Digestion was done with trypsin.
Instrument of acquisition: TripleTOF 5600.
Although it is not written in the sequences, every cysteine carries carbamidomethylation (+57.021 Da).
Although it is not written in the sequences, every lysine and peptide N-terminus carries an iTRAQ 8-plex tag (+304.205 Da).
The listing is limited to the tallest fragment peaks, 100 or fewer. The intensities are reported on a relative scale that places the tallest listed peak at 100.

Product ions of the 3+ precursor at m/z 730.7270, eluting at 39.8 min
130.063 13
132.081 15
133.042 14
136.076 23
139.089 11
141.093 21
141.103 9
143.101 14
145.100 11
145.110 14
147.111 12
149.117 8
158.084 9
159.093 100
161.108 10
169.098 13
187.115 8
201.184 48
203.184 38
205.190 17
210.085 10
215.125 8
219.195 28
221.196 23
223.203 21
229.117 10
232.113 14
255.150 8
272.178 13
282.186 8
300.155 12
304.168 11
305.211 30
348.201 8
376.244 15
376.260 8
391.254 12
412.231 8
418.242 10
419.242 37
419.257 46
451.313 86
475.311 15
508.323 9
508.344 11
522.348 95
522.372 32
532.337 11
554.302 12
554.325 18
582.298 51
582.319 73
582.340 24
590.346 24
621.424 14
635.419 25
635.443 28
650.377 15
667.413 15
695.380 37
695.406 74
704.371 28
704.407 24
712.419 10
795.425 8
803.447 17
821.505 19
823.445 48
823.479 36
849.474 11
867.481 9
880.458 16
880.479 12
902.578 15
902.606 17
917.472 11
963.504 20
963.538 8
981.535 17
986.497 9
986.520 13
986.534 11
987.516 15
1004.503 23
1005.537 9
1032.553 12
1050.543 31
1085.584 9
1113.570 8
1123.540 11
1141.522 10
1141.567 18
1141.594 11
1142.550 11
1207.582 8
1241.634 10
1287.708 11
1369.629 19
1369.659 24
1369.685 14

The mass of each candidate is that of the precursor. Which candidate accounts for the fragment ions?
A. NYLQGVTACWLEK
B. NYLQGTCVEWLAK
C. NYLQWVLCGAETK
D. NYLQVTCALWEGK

B = NYLQGTCVEWLAK. Number of matched b and y ions: 5 for A, 11 for B, 4 for C and 6 for D.

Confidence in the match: secure, 99%
Fragment ions: y1 +K 451.313, y2 +A 522.348, y3 +L 635.443, y4 +W 821.505, b1 +N 419.257, b2 +Y 582.319, b3 +L 695.406, b5 +QG 880.479, b6 +T 981.535, b7 +C 1141.567, b9 +VE 1369.685, b6-H2O 963.504, b7-H2O 1123.540, a1 391.254, a2 554.325, a3 667.413, a7 1113.570, imm. C(cam) 133.042, imm. Y 136.076, imm. W 159.093